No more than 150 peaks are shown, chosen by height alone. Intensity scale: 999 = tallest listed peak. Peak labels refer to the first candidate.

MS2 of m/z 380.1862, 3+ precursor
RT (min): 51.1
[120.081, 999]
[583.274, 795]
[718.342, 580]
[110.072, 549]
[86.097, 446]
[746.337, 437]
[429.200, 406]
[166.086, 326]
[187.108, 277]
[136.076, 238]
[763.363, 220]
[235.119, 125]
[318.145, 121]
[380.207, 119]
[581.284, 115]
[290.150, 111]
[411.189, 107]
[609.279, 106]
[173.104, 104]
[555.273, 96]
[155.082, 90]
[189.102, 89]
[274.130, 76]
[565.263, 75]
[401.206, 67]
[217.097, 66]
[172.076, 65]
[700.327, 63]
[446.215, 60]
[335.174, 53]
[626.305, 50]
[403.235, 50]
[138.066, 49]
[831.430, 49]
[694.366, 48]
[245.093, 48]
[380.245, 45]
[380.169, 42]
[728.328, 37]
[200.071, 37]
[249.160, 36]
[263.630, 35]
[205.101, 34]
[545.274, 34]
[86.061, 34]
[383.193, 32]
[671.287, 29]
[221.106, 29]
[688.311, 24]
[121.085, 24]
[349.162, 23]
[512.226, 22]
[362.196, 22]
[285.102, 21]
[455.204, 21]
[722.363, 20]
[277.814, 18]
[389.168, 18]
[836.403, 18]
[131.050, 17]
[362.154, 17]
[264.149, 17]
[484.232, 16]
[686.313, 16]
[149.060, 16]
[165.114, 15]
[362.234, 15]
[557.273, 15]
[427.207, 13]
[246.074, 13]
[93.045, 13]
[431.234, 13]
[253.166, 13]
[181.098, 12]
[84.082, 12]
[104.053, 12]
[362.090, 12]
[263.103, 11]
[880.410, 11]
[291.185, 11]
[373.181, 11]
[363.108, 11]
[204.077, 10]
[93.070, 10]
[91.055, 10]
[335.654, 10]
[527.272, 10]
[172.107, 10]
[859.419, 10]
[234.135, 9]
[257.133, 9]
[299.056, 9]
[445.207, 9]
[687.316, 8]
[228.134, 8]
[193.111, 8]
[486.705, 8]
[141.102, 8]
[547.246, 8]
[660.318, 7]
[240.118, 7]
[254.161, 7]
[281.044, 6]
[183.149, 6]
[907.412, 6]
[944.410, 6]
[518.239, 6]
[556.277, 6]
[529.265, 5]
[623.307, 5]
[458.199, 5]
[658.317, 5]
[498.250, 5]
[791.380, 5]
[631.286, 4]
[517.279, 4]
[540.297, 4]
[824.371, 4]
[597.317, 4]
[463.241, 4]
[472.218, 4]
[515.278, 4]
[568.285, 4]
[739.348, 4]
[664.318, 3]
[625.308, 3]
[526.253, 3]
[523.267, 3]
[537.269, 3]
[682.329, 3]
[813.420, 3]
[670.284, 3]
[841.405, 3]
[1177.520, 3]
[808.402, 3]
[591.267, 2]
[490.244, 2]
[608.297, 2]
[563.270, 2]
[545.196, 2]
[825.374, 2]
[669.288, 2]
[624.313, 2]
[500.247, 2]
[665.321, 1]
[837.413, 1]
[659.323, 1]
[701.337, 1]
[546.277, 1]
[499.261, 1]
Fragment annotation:
ion	m/z
imm L/I	86.097
imm H	110.072
imm F	120.081
imm F+i	121.085
imm Y	136.076
internal PG	155.082
y1	166.086
internal IN	228.134
b2	235.119
y2-NH3	263.103
b5²⁺	263.630
a3	264.149
b3-H2O	274.130
internal PGY	318.145
internal GHPG	349.162
a4	401.206
b4-H2O	411.189
b4	429.200
internal PGHPG	446.215
internal HPGY	455.204
b5	526.253
internal PGYIN	545.274
internal PGYIN+i	546.277
b6-H2O	565.263
b6	583.274
internal PGHPGY	609.279
a7	718.342
b7-H2O	728.328
b7	746.337
a8	831.430
b8-H2O	841.405
b8	859.419
Best hit: HPGHPGYINF
Reliability: very high, 99%
Mods: none; Molecular formula: C54H71N15O13; Theoretical neutral mass: 1137.5356 Da; Mass error: +1.0 ppm; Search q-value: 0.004; Measured neutral mass: 1137.537 Da; Residues whose order the peaks leave open: H1-P2, G3-H4

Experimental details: Species sampled: Homo sapiens. The spectra come from peptides that were not subjected to protease digestion. Spectra from Q Exactive.